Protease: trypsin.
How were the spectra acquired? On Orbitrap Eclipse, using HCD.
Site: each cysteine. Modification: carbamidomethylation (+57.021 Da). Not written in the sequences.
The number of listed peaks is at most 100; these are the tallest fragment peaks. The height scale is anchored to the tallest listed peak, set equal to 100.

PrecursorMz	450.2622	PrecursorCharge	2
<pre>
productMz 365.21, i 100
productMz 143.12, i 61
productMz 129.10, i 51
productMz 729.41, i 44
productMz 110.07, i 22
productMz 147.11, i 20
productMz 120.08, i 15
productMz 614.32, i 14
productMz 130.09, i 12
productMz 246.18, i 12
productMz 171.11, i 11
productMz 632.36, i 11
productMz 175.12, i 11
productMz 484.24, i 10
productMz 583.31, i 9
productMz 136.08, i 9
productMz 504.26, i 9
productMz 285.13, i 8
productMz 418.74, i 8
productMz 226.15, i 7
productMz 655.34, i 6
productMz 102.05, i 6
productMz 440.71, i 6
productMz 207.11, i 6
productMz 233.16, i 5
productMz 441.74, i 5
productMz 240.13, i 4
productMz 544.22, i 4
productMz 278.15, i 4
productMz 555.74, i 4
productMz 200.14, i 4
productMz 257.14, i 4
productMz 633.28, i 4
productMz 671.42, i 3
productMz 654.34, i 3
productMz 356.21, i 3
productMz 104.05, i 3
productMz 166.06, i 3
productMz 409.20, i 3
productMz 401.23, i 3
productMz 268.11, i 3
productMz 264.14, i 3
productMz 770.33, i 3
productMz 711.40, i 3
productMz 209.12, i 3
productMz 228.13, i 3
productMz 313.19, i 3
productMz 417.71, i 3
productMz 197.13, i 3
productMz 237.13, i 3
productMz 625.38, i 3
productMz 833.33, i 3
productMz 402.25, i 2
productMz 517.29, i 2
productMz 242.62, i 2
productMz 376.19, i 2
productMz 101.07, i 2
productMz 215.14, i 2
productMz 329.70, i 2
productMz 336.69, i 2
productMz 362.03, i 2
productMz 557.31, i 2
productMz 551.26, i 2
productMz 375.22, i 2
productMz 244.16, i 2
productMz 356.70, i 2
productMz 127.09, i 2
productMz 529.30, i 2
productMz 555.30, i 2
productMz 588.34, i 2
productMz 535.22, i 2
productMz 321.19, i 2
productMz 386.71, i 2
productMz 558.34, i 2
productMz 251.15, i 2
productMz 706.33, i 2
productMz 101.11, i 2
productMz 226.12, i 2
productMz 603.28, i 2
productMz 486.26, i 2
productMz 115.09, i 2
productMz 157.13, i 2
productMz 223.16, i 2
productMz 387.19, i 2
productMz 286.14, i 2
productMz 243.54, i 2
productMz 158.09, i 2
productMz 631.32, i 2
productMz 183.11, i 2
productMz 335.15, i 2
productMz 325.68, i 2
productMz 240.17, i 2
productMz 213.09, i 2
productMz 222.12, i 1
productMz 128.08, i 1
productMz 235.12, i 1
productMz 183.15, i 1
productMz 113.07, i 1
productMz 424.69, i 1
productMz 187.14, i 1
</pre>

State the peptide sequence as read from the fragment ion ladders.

With m/z 450.2622 and charge 2+, the precursor has a neutral mass of 898.510 Da.

y-ion series, C-terminus onward, starting at 19.018 (water plus a proton):
y1 147.11: +128.09 = K
y2 246.18: +99.07 = V
y3 375.22: +129.04 = E
y4 504.26: +129.04 = E
y5 632.36: +128.10 = K
y6 729.41: +97.05 = P
MH+ exceeds the last y ion by 170.11, corresponding to maybe A + V, or G + L/I; order not shown

b ions, from the N-terminus, starting at a proton (1.007):
b2 171.11: +170.10 = maybe A + V, or G + L/I; order not shown
b? 654.34: +483.23 = a stretch of undetermined residues
Spacing between the final b ion and MH+ minus water: 227.17 = maybe K + V; order not shown

Result: [170.10 Da]PKEEVK, incomplete where a mass is shown.

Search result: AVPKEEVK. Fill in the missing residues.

AV accounts for the 170.10 gap (calc. 170.106).
Calculated mass 898.512 Da; observed 898.510 Da.

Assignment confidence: 99%
Fragment assignments: 147.11 y1, 246.18 y2, 375.22 y3, 504.26 y4, 632.36 y5, 729.41 y6, 365.21 y6++, 171.11 b2, 654.34 b6, 129.10 y1-H2O, 130.09 y1-NH3, 486.26 y4-H2O, 711.40 y6-H2O, 356.21 y6-H2O++, 356.70 y6-NH3++, 143.12 a2, 441.74 p-NH3++, 197.13 int VP, 226.15 int PK, 484.24 int PKEE, 583.31 int PKEEV, 101.11 imm K, 102.05 imm E